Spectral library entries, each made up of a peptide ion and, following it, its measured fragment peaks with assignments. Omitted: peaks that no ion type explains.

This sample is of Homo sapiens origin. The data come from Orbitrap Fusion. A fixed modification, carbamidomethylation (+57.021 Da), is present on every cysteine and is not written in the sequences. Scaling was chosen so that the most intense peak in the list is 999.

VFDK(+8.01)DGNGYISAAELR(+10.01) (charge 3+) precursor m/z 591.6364
120.080 : 185 (F immonium); 131.080 : 45 (internal SA-CO); 136.074 : 413 (Y immonium); 159.075 : 31 (internal SA); 185.126 : 113 (y1); 219.147 : 153 (a2);
247.142 : 41 (b2); 298.209 : 193 (y2); 359.156 : 31 (internal SAAE); 427.251 : 56 (y3); 498.289 : 232 (b4); 569.326 : 255 (y5);
613.302 : 34 (b5); 638.343 : 48 (y6-H2O); 656.358 : 999 (y6); 769.442 : 338 (y7); 823.375 : 30 (b8-H2O); 824.366 : 40 (b8-NH3);
841.391 : 153 (b8); 986.441 : 38 (b9-H2O); 987.427 : 75 (b9-NH3); 1004.453 : 128 (b9); 1275.620 : 30 (b12)
Estimated probability: 99%